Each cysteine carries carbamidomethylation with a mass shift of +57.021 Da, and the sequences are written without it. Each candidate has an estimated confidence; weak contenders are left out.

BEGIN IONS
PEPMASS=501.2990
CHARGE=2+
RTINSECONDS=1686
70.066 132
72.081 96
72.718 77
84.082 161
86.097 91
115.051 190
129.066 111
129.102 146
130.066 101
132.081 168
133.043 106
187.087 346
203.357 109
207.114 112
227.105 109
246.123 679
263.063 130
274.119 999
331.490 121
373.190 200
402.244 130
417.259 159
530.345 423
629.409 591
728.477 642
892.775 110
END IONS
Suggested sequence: SWVVLNRK (prob. 0.99)
Chemical formula: C46H76N14O11; Calculated mass: 1000.5818 Da; Intensity explained: 67%; Cleavages seen: 4 of 7; Protein: Coilin (COIL, Q8RWK8); Residues: 30-37; Species: Arabidopsis thaliana; Observed mass: 1000.583 Da; Order not shown by the fragments: S1-W2, N6-K8
Peaks accounted for:
274.119	b2
246.123	a2
728.477	y6
629.409	y5
530.345	y4
373.190	b3
84.082	Imm-K-NH3
417.259	y3
129.102	y1-H2O
72.081	Imm-V
86.097	Imm-L/I

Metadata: The origin of the sample is Arabidopsis thaliana. Conditions of this sample: strain: Col-0; material: seedlings; time: 2 weeks old. Protein digestion was performed with trypsin. Fragment spectra were generated by HCD and measured on Q Exactive.